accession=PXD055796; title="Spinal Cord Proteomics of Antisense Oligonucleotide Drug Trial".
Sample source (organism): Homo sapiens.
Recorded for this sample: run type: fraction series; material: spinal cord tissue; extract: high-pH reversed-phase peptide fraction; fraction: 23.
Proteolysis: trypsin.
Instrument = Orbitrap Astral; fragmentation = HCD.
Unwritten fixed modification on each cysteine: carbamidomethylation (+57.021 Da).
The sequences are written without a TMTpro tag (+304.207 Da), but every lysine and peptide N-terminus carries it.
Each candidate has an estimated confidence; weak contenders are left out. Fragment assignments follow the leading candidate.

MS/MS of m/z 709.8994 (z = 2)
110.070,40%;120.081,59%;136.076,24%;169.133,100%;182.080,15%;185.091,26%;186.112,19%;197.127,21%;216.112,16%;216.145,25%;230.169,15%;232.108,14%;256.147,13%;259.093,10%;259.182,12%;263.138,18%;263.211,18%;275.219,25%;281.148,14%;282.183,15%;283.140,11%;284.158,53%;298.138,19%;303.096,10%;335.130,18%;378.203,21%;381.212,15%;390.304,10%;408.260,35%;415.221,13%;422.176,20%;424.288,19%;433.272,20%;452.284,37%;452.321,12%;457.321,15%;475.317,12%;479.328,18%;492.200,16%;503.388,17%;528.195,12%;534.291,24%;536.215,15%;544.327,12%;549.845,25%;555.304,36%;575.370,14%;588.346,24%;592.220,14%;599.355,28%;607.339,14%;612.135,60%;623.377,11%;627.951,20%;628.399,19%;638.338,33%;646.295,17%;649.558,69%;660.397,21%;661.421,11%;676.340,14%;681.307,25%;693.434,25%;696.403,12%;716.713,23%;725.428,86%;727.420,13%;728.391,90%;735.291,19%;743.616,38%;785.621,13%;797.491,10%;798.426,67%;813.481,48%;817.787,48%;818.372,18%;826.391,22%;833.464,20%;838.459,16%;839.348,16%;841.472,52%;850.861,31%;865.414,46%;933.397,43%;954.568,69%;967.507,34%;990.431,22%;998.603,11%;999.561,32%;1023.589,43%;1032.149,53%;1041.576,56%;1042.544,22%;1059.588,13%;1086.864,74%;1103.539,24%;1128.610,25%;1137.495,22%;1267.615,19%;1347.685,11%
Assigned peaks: 182.080 is y(1), 281.148 is y(2), 378.203 is y(3), 967.507 is y(8), 452.284 is b(1), 599.355 is b(2), 728.391 is b(3), 841.472 is b(4), 954.568 is b(5), 1041.576 is b(6), 263.138 is y(2)-H2O, 1023.589 is b(6)-H2O, 424.288 is a(1), 813.481 is a(4), 284.158 is internal SPV, 120.081 is imm. F, 136.076 is imm. Y
Putative peptide: FFEILSPVY
Chance of being right: 99%
PTMs: only the fixed ones
Molecular formula: C65[13C]7H104N10[15N]2O17
Calculated mass: 1417.7818 Da
Explained intensity: 25%
Bonds covered: 8 of 8
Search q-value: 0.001
Observed mass: 1417.784 Da
Termini: one end was not made by the enzyme